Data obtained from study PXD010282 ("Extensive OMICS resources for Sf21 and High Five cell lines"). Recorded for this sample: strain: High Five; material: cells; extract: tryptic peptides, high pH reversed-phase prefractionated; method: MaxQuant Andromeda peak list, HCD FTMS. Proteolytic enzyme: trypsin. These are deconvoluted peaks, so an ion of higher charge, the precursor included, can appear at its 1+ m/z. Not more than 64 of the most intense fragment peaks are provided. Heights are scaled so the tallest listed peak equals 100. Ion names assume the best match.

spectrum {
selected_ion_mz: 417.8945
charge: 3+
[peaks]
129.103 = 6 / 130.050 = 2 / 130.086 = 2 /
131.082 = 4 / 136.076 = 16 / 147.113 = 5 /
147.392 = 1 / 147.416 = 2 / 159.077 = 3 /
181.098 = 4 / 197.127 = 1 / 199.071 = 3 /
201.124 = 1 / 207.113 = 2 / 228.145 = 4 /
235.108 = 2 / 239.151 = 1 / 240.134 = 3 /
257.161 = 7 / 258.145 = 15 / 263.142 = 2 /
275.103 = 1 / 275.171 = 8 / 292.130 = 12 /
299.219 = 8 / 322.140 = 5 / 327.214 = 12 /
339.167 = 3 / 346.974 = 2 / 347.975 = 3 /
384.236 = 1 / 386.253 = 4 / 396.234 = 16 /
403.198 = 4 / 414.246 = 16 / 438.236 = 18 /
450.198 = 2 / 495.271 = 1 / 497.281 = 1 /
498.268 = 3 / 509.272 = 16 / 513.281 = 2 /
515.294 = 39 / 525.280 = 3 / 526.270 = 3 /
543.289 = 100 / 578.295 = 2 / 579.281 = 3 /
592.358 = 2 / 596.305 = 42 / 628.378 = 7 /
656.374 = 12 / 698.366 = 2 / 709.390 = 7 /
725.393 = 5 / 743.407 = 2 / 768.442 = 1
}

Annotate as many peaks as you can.
- 147.113: y1 +K
- 275.171: y2 +Q
- 438.236: y3 +Y
- 509.272: y4 +A
- 596.305: y5 +S
- 709.390: y6 +L
- 228.145: b2 +RA
- 327.214: b3 +V
- 414.246: b4 +S
- 543.289: b5 +E
- 656.374: b6 +L
- 743.407: b7 +S
- 129.103: y1-H2O
- 130.086: y1-NH3
- 257.161: y2-H2O
- 258.145: y2-NH3
- 578.295: y5-H2O
- 579.281: y5-NH3
- 396.234: b4-H2O
- 525.280: b5-H2O
- 263.142: b5-H2O²⁺
- 725.393: b7-H2O
- 299.219: a3
- 386.253: a4
- 515.294: a5
- 628.378: a6
- 131.082: int(SA-CO)
- 159.077: int(SA)
- 201.124: int(LS)
- 207.113: int(AY-CO)
- 235.108: int(AY)
- 292.130: int(YQ)
- 322.140: int(SAY)
- 450.198: int(SAYQ)
- 136.076: immonium Y

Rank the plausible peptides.
#1 RAVSELSAYQK 99%

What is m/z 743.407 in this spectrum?
Assignment for m/z 743.407: b7, i.e. the first 7 residues (RAVSELS), charge 1+.

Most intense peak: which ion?
m/z 543.289, ion b5, the first 5 residues (RAVSE), charge 1+.